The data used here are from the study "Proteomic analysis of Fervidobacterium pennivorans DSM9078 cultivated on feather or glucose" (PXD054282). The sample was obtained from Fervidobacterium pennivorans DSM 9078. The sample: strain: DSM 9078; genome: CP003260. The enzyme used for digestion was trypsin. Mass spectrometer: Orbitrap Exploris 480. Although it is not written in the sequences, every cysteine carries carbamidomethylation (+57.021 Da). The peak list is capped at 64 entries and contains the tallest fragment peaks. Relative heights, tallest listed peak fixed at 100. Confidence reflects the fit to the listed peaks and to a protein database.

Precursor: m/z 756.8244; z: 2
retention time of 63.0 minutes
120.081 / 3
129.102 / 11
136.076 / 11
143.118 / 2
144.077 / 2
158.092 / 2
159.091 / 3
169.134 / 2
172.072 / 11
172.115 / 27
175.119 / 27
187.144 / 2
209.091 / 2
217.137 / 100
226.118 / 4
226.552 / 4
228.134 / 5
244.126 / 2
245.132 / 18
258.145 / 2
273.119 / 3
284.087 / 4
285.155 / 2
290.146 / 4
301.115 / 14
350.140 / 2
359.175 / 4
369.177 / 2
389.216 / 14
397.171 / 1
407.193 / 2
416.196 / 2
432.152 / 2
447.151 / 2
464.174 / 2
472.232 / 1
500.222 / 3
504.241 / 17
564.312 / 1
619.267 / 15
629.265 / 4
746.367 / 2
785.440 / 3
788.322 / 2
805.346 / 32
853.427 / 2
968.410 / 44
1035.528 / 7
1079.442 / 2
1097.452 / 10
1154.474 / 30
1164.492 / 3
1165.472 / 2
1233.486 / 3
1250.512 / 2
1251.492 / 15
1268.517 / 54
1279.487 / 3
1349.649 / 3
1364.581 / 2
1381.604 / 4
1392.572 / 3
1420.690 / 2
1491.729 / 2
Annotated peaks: 175.119 is y1 +R, 290.146 is y2 +D, 389.216 is y3 +V, 504.241 is y4 +D, 619.267 is y5 +D, 805.346 is y6 +W, 968.410 is y7 +Y, 1097.452 is y8 +E, 1154.474 is y9 +G, 1268.517 is y10 +N, 1381.604 is y11 +I, 245.132 is b2 +MI, 359.175 is b3 +N, 416.196 is b4 +G, 158.092 is y1-NH3, 273.119 is y2-NH3, 788.322 is y6-NH3, 1079.442 is y8-H2O, 1250.512 is y10-H2O, 1251.492 is y10-NH3, 1364.581 is y11-NH3, 217.137 is a2, 144.077 is internal NG-CO, 172.072 is internal NG, 228.134 is internal IN, 285.155 is internal ING, 301.115 is internal NGE, 464.174 is internal NGEY, 136.076 is immonium Y, 159.091 is immonium W
Candidates, best first:
  MINGEYWDDVDR, probability 99%
Calculated monoisotopic mass: 1511.6351 Da | Matched intensity: 80% | Bonds covered: 11 of 11 | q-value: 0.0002 | Taxon: Fervidobacterium pennivorans | Measured neutral mass: 1511.634 Da | Order taken from the database: none
Looks chimeric with: DKYGVTIAAGQEPMKDEIFR (3+, m/z 756.71): 407.193 is b3, 564.312 is y4, 1035.528 is y8, 1349.649 is y11, 1420.690 is y12, 1491.729 is y13